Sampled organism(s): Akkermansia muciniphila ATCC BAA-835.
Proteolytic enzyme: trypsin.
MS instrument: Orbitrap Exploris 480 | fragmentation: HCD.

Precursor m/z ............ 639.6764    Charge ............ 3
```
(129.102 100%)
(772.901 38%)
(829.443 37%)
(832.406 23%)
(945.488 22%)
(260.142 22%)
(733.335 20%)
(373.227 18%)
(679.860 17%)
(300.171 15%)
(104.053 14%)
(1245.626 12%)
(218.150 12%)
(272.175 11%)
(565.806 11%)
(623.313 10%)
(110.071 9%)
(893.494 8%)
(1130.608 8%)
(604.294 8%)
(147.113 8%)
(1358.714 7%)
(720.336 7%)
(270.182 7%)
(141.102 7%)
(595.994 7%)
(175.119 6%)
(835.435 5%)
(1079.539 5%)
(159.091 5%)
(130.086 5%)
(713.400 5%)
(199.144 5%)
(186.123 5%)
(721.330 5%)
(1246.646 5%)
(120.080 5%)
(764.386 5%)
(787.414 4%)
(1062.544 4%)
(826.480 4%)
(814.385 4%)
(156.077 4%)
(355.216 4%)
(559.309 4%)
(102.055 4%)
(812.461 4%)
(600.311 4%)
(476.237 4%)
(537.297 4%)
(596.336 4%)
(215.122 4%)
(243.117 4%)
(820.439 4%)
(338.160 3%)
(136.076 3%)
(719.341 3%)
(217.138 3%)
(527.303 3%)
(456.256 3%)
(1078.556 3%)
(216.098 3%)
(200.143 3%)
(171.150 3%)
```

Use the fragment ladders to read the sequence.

Neutral mass 1916.007 Da (precursor m/z 639.6764, 3+).

With water plus a proton (19.018) as the starting point, the y ladder from the C-terminus reads:
y1 147.113: +128.095 = K
y2 218.150: +71.037 = A
y4 476.237: +258.087 = possibly E + E
y5 604.294: +128.057 = Q
y6 733.335: +129.041 = E
y7 832.406: +99.071 = V
y8 945.488: +113.082 = L/I
y10 1130.608: +185.120 = a mass that would fit G + K
y11 1245.626: +115.018 = D
y12 1358.714: +113.088 = L/I
MH+ - last y ion: 558.30 = unidentified residues

b series (read from the N-terminus; start 1.007, a proton):
b2 260.142: +259.135 = a mass that would fit K + M
b3 373.227: +113.085 = L/I
b4 559.309: +186.082 = W
b6 787.414: +228.105 = a mass that would fit D + L/I, or E + V, or M + P, or N + N

The steps fix {259.135}LWLD{185.120}LVEQ{258.087}AK, where a mass stands for residues that they leave open. Each L may be isoleucine.

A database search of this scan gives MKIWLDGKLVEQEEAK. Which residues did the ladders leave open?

259.135: MK, 259.135 by calculation
185.120: GK, 185.116 by calculation
258.087: EE, 258.085 by calculation
Calculated mass 1916.008 Da; observed 1916.007 Da.

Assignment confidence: 99%
Peak assignments: 147.113 = y1 | 218.150 = y2 | 476.237 = y4 | 604.294 = y5 | 733.335 = y6 | 832.406 = y7 | 945.488 = y8 | 537.297 = y9^2+ | 1130.608 = y10 | 565.806 = y10^2+ | 1245.626 = y11 | 1358.714 = y12 | 679.860 = y12^2+ | 772.901 = y13^2+ | 829.443 = y14^2+ | 893.494 = y15^2+ | 595.994 = y15^3+ | 260.142 = b2 | 373.227 = b3 | 559.309 = b4 | 787.414 = b6 | 129.102 = y1-H2O | 130.086 = y1-NH3 | 764.386 = y13-NH3^2+ | 820.439 = y14-H2O^2+ | 243.117 = b2-NH3 | 355.216 = b3-H2O | 186.123 = internal GK | 272.175 = internal IW-CO | 300.171 = internal IW | 102.055 = immonium E | 104.053 = immonium M | 159.091 = immonium W